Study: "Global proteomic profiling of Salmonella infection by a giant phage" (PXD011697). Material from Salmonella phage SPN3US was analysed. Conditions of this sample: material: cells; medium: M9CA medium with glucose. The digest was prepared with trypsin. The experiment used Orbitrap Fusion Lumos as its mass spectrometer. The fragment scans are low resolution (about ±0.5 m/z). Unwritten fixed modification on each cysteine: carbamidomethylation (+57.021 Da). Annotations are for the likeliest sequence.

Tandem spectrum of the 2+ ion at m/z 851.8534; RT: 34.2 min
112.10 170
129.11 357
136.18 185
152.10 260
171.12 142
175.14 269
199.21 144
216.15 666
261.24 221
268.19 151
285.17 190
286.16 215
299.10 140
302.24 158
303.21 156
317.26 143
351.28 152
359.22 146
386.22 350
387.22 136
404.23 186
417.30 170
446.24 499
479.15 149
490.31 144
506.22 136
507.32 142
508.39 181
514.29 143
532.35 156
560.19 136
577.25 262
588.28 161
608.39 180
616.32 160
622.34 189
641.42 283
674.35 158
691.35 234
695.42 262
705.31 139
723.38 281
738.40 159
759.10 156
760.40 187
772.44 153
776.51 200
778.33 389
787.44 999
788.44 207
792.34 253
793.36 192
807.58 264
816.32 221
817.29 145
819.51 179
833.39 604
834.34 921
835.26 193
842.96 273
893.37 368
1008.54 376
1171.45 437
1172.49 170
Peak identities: y2 +NK at 261.24, y4 +GQ at 446.24, y5 +M at 577.25, y6 +N at 691.35, y7 +S at 778.33, y8 +D at 893.37, y9 +D at 1008.54, y10 +Y at 1171.45, b2 +TN at 216.15, b4 +ST at 404.23, b5 +Q at 532.35, b6 +Y at 695.42, y1-H2O at 129.11, y6-NH3 at 674.35, b3-H2O at 285.17, b3-NH3 at 286.16, b4-H2O at 386.22, b5-H2O at 514.29, b7-H2O at 792.34, p-H2O++ at 842.96, imm(Y) at 136.18, y10 M+1 at 1172.49
First choice: TNSTQYDDSNMGQNK 99%
Molecular formula: C66H103N21O30S; Calculated monoisotopic mass: 1701.6900 Da; Precursor mass error: +1.3 ppm; Explained intensity: 40%; Cleavages seen: 10 of 14; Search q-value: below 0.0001; Precursor neutral mass: 1701.692 Da; Order not shown by the fragments: T1-N2, S3-T4, G12-Q13, N14-K15